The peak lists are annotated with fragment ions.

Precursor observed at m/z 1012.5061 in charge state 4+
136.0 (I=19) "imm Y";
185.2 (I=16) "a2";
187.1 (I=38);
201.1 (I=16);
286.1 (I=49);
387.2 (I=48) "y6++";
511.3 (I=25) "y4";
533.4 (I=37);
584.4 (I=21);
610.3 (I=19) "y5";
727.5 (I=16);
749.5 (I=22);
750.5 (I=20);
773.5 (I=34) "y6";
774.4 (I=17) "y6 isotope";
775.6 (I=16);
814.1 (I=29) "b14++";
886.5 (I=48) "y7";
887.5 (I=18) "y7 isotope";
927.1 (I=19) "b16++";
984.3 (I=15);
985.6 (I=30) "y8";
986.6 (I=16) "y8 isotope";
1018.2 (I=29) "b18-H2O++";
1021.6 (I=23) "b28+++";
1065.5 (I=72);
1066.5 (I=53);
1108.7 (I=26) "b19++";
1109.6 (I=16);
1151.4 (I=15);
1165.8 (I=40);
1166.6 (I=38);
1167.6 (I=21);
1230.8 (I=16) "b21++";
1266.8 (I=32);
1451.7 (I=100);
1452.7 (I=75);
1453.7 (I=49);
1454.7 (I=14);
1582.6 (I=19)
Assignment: LVNTISWHHEHGSQPELSYLMASGSNNAVIYVHNLK selected as M+1
Estimated probability: 80%
Also possible: LVN(deam)TISWHHEHGSQPELSYLMASGSNNAVIYVHNLK [5%]
Protein match: Gem-associated protein 5 (GEMIN5, Q8TEQ6)
Organism: Homo sapiens

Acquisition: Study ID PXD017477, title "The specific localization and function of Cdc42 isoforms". The specimen is from Homo sapiens. Recorded for this sample: strain: HEK; material: cell lysate; extract: GFP-Trap immunoprecipitation, on-bead trypsin/LysC digest; time: 2 days after transfection. Peptides were generated by digestion with trypsin. Precursors were fragmented using HCD; instrument: Orbitrap Fusion. The fragment scans are low resolution (about ±0.5 m/z).